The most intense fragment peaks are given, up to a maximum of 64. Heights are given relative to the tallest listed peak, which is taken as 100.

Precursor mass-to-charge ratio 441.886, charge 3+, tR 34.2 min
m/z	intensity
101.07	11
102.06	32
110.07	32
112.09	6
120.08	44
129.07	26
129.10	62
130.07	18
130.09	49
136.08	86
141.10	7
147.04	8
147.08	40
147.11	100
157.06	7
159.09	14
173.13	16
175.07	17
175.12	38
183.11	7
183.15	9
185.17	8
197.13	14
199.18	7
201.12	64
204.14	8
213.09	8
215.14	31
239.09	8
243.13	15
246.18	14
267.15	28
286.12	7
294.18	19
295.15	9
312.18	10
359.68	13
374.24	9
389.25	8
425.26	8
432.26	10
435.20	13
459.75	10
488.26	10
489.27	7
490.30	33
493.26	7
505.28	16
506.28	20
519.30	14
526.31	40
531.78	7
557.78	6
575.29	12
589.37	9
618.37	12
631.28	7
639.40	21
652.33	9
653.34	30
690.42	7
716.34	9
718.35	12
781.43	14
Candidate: SSSSGHYVSWVK
P(correct): 99%
Lower-ranked matches: none close
Modified residues: none
Formula: C59H86N16O19
Explained intensity: 41%
Bond coverage: 10 of 11
Order not fixed by the main ion series: none
Fragment ions:
mz,ion
110.07,immonium H
129.10,y1-H2O
130.09,y1-NH3
136.08,immonium Y
147.08,a2
147.11,y1
157.06,b2-H2O
159.09,immonium W
175.07,b2
246.18,y2
432.26,y3
459.75,y7^2+
488.26,y8^2+
519.30,y4
531.78,y9^2+
575.29,y10^2+
618.37,y5
781.43,y6

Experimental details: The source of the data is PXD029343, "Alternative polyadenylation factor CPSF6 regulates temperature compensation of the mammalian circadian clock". The sample under study is from Homo sapiens. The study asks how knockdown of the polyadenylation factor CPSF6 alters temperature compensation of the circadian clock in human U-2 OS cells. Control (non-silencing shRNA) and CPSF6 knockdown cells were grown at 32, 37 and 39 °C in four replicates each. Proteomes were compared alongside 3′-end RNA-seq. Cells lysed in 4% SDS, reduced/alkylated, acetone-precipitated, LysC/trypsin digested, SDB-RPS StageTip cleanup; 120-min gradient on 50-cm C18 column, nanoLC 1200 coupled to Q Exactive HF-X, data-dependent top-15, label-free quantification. Digestion: trypsin. Acquired with HCD fragmentation.